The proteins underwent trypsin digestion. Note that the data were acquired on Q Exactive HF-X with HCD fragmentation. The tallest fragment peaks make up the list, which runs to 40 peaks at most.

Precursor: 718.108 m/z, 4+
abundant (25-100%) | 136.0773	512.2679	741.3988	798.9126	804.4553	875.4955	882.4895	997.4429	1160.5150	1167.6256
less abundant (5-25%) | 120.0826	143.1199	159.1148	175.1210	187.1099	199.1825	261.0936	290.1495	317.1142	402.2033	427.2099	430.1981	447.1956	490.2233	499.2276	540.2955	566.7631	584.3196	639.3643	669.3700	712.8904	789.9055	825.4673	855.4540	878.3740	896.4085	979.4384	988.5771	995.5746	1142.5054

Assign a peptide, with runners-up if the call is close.
VAGHFPGDDTYIDGSGIGDIGSVVLHDR (very strong)

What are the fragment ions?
{"120.0826": "imm. F", "136.0773": "imm. Y", "143.1199": "a2", "175.1210": "y1", "290.1495": "y2", "317.1142": "int. DGSG", "427.2099": "y3", "490.2233": "b10-H2O 2+", "499.2276": "b10 2+", "512.2679": "b5", "540.2955": "y4", "584.3196": "y11 2+", "639.3643": "y5", "669.3700": "y13 2+", "712.8904": "y14 2+", "741.3988": "y15 2+", "789.9055": "y16-H2O 2+", "798.9126": "y16 2+", "825.4673": "y7", "855.4540": "y17 2+", "882.4895": "y8", "896.4085": "b9", "979.4384": "b10-H2O", "995.5746": "y9", "997.4429": "b10", "1142.5054": "b11-H2O", "1160.5150": "b11", "1167.6256": "y11"}
Looks chimeric with: SVMELAGITDVTAK [z=2] - b2 187.1099, b4 447.1956, y8 804.4553, y9 875.4955, y10 988.5771